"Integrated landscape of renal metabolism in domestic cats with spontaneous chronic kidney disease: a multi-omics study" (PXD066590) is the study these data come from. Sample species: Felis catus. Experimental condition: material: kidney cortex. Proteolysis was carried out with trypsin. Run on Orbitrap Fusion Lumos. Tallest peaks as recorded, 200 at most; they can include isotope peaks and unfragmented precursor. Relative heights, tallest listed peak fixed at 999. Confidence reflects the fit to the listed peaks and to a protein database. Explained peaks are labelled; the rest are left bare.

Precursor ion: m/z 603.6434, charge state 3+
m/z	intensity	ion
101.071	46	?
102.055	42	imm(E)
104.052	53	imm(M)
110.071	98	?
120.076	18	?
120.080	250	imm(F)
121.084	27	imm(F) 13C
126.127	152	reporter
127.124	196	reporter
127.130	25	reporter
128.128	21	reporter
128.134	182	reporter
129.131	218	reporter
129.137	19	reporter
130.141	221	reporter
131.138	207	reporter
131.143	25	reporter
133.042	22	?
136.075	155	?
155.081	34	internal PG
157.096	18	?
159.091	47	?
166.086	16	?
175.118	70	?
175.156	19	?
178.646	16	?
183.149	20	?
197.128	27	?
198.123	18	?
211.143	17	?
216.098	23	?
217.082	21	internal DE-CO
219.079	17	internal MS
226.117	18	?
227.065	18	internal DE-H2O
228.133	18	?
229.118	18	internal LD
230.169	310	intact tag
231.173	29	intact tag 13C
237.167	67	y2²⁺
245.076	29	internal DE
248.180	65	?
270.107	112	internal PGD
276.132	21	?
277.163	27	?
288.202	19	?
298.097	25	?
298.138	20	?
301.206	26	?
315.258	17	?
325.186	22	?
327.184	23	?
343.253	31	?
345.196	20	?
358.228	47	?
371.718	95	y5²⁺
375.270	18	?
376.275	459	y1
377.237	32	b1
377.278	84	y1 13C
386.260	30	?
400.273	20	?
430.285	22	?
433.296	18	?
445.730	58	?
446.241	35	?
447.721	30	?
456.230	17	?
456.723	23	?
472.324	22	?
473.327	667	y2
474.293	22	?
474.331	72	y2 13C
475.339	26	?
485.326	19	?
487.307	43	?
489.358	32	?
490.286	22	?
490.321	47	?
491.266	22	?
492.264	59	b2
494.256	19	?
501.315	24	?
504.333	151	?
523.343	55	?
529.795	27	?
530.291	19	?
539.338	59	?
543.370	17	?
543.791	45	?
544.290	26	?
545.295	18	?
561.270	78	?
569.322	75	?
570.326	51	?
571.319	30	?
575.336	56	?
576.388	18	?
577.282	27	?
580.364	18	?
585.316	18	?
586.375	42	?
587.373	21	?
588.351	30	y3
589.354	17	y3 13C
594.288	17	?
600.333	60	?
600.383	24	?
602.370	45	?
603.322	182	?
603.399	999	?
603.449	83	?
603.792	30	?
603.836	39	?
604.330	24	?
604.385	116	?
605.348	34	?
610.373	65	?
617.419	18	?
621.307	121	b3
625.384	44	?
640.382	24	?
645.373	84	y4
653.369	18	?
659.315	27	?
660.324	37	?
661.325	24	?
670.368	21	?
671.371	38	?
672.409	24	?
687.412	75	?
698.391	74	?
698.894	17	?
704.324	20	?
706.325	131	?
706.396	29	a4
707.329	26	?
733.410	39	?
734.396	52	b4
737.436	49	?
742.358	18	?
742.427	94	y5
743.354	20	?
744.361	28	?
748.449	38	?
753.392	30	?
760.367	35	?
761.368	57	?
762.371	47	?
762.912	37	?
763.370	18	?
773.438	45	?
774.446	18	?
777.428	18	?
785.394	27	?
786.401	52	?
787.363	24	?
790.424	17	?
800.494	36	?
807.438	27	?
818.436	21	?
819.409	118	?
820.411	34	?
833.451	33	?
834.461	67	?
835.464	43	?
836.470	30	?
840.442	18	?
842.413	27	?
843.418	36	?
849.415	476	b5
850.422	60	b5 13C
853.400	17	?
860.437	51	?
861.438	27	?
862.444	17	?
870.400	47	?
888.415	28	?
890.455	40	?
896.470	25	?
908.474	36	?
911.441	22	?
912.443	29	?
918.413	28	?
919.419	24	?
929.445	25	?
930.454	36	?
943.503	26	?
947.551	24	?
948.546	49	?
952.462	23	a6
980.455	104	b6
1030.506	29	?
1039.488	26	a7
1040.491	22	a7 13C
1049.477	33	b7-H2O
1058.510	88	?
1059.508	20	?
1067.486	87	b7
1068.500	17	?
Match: [TMT6plex]-FDELDMSPGDPK[TMT6plex] (99%)
Molecular formula: C74[13C]8H127N15[15N]2O26S; Precursor error: +0.9 ppm; Intensity explained: 43%; Cleavages seen: 11 of 11; Organism: Felis catus; Stretches of unproven order: none